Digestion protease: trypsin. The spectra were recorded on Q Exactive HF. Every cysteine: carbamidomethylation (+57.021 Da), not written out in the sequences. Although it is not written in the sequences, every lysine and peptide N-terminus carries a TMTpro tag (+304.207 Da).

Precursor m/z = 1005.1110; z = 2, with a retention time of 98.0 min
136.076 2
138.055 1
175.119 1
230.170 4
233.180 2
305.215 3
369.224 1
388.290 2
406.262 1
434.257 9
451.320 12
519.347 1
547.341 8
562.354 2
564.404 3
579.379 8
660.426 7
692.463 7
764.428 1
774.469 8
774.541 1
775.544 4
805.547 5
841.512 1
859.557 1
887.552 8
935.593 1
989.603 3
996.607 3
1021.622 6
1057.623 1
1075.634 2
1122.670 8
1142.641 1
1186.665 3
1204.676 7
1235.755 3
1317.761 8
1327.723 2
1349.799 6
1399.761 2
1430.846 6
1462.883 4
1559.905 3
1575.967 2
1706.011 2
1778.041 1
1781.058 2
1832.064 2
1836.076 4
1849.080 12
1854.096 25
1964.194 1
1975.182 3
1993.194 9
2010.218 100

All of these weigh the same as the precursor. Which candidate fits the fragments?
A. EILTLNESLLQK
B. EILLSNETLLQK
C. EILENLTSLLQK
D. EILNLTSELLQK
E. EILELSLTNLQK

Answer: D

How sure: confident, 99%
Matched peaks: 305.215 = whole tag, 406.262 = a1+, 434.257 = b1+, 451.320 = y1+, 519.347 = a2+, 547.341 = b2+, 562.354 = y2-NH3+, 579.379 = y2+, 660.426 = b3+, 692.463 = y3+, 774.469 = b4+, 805.547 = y4+, 859.557 = a5+, 887.552 = b5+, 996.607 = prec-NH3++, 1021.622 = y6+, 1057.623 = b7-H2O+, 1075.634 = b7+, 1122.670 = y7+, 1186.665 = b8-H2O+, 1204.676 = b8+, 1235.755 = y8+, 1317.761 = b9+, 1349.799 = y9+, 1430.846 = b10+, 1462.883 = y10+, 1575.967 = y11+